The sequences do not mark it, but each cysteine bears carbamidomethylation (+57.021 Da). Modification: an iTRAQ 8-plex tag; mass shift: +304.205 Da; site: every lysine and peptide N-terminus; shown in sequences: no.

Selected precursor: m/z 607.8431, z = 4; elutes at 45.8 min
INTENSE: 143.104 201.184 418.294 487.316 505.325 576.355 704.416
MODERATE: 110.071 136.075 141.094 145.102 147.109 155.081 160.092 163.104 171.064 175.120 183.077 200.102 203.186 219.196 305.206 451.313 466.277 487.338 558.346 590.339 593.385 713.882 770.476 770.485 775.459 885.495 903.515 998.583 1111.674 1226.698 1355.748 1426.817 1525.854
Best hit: LSAQAQVAEDILDKYR, very high
PTMs: only the fixed ones; Formula: C93[13C]14H178N28[15N]2O33; Calculated mass: 2427.3583 Da; Precursor error: -6.2 ppm; Cleavages seen: 14 of 15; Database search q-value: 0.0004; Protein: GTPase-activating protein and VPS9 domain-containing protein 1 (Gapvd1, Q6PAR5); Protein positions: 1020-1035; Measured neutral mass: 2427.343 Da
Peak identities: 418.294 (b1), 704.416 (b4), 505.325 (b2), 487.316 (b2-18), 576.355 (b3), 885.495 (y4), 1226.698 (y7), 998.583 (y5), 903.515 (b6), 200.102 (int. AQ), 770.485 (y3), 136.075 (immonium Y), 775.459 (b5), 1525.854 (y10), 175.120 (y1), 1355.748 (y8), 1111.674 (y6), 558.346 (b3-18), 713.882 (y9(2+))

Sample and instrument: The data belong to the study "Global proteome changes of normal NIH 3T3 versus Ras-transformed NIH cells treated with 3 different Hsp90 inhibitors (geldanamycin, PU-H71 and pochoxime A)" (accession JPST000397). Sample origin: Mus musculus. Recorded for this sample: material: cultured fibroblast cells; time: 24 h treatment; medium: DMEM with 10% fetal bovine serum; mixed in run: normal NIH-3T3 and Ras-transformed NIH-3T3 cells treated with vehicle (DMSO), geldanamycin, PU-H71 or pochoxime A. Protease: trypsin. The instrument used was TripleTOF 5600.